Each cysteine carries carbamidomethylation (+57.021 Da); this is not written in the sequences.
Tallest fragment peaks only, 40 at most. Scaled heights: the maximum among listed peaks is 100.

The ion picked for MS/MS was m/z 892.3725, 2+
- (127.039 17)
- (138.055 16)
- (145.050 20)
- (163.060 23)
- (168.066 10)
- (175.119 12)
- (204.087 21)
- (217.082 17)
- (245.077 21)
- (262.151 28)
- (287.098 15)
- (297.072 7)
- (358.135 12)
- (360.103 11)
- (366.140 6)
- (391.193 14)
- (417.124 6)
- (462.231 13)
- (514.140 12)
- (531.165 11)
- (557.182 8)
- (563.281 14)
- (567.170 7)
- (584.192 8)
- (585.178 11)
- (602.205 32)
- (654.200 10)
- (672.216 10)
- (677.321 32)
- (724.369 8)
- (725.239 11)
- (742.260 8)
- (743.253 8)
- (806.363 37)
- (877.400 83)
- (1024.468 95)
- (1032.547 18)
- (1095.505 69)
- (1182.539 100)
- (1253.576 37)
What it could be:
* DEDGNASAFAENTAESR (99%)
Modified residues: none | Formula: C70H106N22O33 | Theoretical neutral mass: 1782.7293 Da | Share of listed intensity explained: 80% | Observed mass: 1782.730 Da | Stretches of unproven order: D1-E2
Peak identities:
- (127.039 17) = none
- (138.055 16) = none
- (145.050 20) = none
- (163.060 23) = none
- (168.066 10) = none
- (175.119 12) = y1
- (204.087 21) = none
- (217.082 17) = a2
- (245.077 21) = b2
- (262.151 28) = y2
- (287.098 15) = int(DGN)
- (297.072 7) = none
- (358.135 12) = int(DGNA)
- (360.103 11) = b3
- (366.140 6) = none
- (391.193 14) = y3
- (417.124 6) = b4
- (462.231 13) = y4
- (514.140 12) = b5-NH3
- (531.165 11) = b5
- (557.182 8) = none
- (563.281 14) = y5
- (567.170 7) = none
- (584.192 8) = b6-H2O
- (585.178 11) = b6-NH3
- (602.205 32) = b6
- (654.200 10) = none
- (672.216 10) = b7-NH3
- (677.321 32) = y6
- (724.369 8) = none
- (725.239 11) = none
- (742.260 8) = b8-H2O
- (743.253 8) = b8-NH3
- (806.363 37) = y7
- (877.400 83) = y8
- (1024.468 95) = y9
- (1032.547 18) = none
- (1095.505 69) = y10
- (1182.539 100) = y11
- (1253.576 37) = y12

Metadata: Sample species: Ectocarpus siliculosus. Recorded for this sample: strain: Ec32; material: histones from isolated nuclei; extract: acid-extracted histones, SDS-PAGE gel band, protease digest. The peptides result from digestion with trypsin. Acquired on Q Exactive HF-X with HCD.